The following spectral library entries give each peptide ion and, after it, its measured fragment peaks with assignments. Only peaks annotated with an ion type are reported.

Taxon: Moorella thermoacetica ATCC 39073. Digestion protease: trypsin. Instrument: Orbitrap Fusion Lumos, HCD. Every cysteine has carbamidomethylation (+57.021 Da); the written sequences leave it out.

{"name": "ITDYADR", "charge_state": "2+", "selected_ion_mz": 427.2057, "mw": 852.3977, "MZ": [136.0760,157.1087,158.0927,175.1192,187.1443,197.1287,215.1391,217.0819,251.1029,273.1197,279.0977,290.1459,344.1573,350.1360,361.1850,380.1453,507.2219,524.2466,622.2460,639.2730,722.3111,740.3220], "RelativeIntensity": [22,6,15,100,28,8,10,5,9,11,6,5,9,5,13,5,5,82,5,66,6,79], "ann": ["Y immonium","y1-H2O","y1-NH3","y1","a2","b2-H2O","b2","int TD","int DY-CO","y2-NH3","int DY","y2","y3-NH3","int DYA","y3","int TDY","y4-NH3","y4","y5-NH3","y5","y6-H2O","y6"]}
How sure: 99%

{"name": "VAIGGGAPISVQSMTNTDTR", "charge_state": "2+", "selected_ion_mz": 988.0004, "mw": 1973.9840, "MZ": [171.1126,175.1194,183.1481,211.1442,228.1337,243.1092,276.1668,285.1556,298.1786,339.2018,492.2415,498.3032,508.2881,526.3039,606.2885,707.3304,725.3591,838.3693,925.4120,1036.4270,1053.4622,1152.5322,1239.5637,1352.6550,1432.6569,1449.7037,1520.7526,1577.7588,1634.8058,1691.8237], "RelativeIntensity": [8,3,7,6,4,8,33,4,4,3,3,6,4,6,5,7,10,6,18,4,25,14,37,7,7,100,5,5,6,11], "ann": ["b2","y1","int PI-CO","int PI","int VQ","int GGGA","y2","int IGGG","int PIS","int GAPI","y4","a7","b7-H2O","b7","y5","y6","y13++","y7","y8","y9-NH3","y9","y10","y11","y12","y13-NH3","y13","y14","y15","y16","y17"]}
How sure: 99%

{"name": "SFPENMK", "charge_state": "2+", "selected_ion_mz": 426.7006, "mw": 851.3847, "MZ": [120.0810,129.1026,130.0867,147.1132,207.1131,309.6494,392.1957,521.2401,618.2909], "RelativeIntensity": [32,61,25,34,100,22,11,12,55], "ann": ["F immonium","y1-H2O","y1-NH3","y1","a2","y5++","y3","y4","y5"]}
How sure: 95%

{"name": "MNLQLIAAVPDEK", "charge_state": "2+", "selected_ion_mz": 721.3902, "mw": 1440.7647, "MZ": [129.1026,130.0863,147.1131,246.0905,258.1460,276.1562,487.2365,488.2343,587.3066,842.4584], "RelativeIntensity": [52,23,42,41,17,27,19,100,34,23], "ann": ["y1-H2O","y1-NH3","y1","b2","y2-H2O","y2","b4","y4","y5","y8"]}
How sure: 99%